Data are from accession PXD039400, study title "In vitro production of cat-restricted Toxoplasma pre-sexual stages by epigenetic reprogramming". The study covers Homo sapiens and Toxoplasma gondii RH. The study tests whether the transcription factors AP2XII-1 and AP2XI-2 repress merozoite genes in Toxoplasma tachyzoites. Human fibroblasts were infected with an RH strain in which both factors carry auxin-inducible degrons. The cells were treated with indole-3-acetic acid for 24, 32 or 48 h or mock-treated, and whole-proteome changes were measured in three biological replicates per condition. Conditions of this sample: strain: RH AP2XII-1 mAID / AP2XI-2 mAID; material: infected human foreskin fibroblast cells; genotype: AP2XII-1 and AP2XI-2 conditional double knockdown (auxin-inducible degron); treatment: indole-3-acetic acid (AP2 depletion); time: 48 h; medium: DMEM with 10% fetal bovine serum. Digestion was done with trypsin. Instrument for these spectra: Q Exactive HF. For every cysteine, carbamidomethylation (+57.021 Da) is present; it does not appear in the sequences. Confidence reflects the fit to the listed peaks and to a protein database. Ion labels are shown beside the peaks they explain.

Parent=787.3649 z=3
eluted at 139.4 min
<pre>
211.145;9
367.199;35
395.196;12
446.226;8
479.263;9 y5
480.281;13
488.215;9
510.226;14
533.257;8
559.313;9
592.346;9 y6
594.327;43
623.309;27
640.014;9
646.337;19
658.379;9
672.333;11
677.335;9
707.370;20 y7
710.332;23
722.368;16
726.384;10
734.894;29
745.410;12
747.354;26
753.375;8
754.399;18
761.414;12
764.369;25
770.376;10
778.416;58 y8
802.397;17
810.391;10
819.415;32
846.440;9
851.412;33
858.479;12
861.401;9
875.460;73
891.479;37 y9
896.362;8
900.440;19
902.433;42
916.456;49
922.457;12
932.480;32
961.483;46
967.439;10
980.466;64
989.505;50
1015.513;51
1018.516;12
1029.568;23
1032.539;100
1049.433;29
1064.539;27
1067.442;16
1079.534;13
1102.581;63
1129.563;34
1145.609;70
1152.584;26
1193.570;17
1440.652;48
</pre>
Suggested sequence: AYKGEACADDSEATLADLGFGAK (0.60); alternatively another sequence or form (0.40)